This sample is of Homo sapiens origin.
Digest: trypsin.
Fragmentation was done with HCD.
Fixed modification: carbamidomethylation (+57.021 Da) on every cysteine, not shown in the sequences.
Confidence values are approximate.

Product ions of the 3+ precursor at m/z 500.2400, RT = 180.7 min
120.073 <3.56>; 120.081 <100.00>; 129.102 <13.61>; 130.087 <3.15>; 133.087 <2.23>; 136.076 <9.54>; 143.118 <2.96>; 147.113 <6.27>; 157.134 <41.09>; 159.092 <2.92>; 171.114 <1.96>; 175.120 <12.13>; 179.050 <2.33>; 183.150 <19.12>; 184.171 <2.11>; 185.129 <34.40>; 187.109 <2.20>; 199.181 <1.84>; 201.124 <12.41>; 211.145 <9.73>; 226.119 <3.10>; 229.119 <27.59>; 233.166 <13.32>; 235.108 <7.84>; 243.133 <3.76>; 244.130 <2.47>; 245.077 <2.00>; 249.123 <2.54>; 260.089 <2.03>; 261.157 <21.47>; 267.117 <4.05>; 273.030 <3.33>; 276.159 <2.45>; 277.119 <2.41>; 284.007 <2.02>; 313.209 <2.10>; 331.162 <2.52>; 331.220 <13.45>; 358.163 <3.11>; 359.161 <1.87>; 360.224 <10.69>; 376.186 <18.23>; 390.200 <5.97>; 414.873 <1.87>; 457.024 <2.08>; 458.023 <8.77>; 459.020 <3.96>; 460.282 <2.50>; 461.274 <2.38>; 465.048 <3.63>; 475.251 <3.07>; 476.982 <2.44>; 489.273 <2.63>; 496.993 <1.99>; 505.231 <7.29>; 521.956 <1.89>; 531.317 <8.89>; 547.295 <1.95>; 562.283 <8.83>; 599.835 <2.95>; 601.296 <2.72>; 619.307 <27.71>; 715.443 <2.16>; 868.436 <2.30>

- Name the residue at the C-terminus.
  Lysine, symbol K.

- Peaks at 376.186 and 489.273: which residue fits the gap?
  The gap comes to 113.087. The residue that fits is leucine or isoleucine (L/I), residue mass 113.084.

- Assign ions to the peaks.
  120.081 (imm F) | 129.102 (y1-H2O) | 130.087 (y1-NH3) | 147.113 (y1) | 201.124 (a2) | 229.119 (b2) | 243.133 (int LE) | 244.130 (y2-NH3) | 245.077 (int ED) | 249.123 (int EF-CO) | 260.089 (int GSD) | 261.157 (y2) | 277.119 (int EF) | 358.163 (int LED) | 360.224 (y3) | 376.186 (b3) | 461.274 (a4) | 475.251 (y4) | 489.273 (b4) | 505.231 (int FLED) | 562.283 (y5) | 601.296 (y6-H2O) | 619.307 (y6)

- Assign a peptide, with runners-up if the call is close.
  {"VEFLEDFGSDVNK": 0.99}